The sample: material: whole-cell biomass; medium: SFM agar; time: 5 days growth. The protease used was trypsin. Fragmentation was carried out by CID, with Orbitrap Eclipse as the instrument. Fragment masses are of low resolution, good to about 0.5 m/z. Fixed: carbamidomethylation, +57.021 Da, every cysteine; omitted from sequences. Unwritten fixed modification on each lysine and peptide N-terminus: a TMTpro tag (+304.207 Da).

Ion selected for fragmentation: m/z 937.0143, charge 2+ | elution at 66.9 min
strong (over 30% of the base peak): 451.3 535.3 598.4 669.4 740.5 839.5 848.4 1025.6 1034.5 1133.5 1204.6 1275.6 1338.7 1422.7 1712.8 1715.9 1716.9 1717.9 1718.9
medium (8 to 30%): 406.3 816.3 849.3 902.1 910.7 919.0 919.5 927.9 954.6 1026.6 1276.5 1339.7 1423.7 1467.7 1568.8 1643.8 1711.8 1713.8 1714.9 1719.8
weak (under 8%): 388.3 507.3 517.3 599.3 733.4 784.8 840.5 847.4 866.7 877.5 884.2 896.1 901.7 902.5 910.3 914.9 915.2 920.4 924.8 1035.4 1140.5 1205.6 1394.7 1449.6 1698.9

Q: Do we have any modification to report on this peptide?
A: No, nothing to report.

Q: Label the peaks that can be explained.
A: 451.3: y1, 598.4: y2, 669.4: y3, 740.5: y4, 839.5: y5, 954.6: y6, 1025.6: y7, 1140.5: y8, 1338.7: y10, 1467.7: y11, 406.3: b1, 535.3: b2, 733.4: b4, 848.4: b5, 919.5: b6, 1034.5: b7, 1133.5: b8, 1204.6: b9, 1275.6: b10, 1422.7: b11, 1449.6: y11-H2O, 517.3: b2-H2O, 507.3: a2, 1394.7: a11, 927.9: p-H2O²⁺, 599.3: y2+i, 840.5: y5+i, 849.3: b5+i, 920.4: b6+i, 1026.6: y7+i, 1035.4: b7+i, 1205.6: b9+i, 1276.5: b10+i, 1339.7: y10+i, 1423.7: b11+i

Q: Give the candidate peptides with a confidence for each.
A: TEPTDADVAAFK, probability 99%

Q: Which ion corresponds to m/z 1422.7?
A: Assignment for m/z 1422.7: b11, i.e. the first 11 residues (TEPTDADVAAF), charge 1+.

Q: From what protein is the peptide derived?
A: Putative toxin to DivIC (KY5_3291c, A0A291Q9D8), residues 11 to 22.

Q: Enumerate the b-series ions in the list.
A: b1, b2, b4, b5, b6, b7, b8, b9, b10 and b11.